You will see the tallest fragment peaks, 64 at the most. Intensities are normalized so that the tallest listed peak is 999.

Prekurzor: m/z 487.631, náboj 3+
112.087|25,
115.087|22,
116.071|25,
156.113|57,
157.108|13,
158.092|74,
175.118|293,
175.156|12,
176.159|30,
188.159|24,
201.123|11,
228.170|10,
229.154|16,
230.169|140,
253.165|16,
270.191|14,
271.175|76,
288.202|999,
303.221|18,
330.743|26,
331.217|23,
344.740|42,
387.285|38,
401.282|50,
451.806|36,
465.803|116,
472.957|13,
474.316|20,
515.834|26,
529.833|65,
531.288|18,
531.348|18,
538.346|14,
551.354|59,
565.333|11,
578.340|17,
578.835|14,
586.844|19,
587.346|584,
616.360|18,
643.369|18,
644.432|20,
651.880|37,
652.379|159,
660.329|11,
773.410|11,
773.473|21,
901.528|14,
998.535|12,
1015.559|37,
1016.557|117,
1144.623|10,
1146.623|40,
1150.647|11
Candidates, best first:
* [TMT6plex]-TK[TMT6plex]LEQDLR, 99%
Elemental formula: C58[13C]8H115N15[15N]2O19
Theoretical neutral mass: 1459.8764 Da
Share of listed intensity explained: 72%
Cleavages seen: 7 of 7
Protein's organism: Mus musculus
Observed mass: 1459.871 Da
Order not fixed by the main ion series: none
Fragment assignments:
imm(R-NH3): 112.09
y1-H2O: 157.11
y1-NH3: 158.09
y1: 175.12
tag ion: 230.17
y2-H2O: 270.19
y2-NH3: 271.18
y2: 288.20
a1: 303.22
b1: 331.22
b2++: 344.74
b3++: 401.28
b4++: 465.80
b5++: 529.83
y4: 531.29
b6-H2O++: 578.34
b6-NH3++: 578.84
b6++: 587.35
y5: 660.33
y6: 773.41

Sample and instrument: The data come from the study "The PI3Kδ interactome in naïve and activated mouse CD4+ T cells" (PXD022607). The sample originates from Mus musculus. Conditions of this sample: material: CD4+ T cell blasts; extract: streptavidin affinity purification; mixed: p110δ-AviTag vs control pull-down, unstimulated vs TCR-stimulated. Proteins were proteolysed with trypsin. The spectra come from Q Exactive Plus, and fragmentation was by HCD.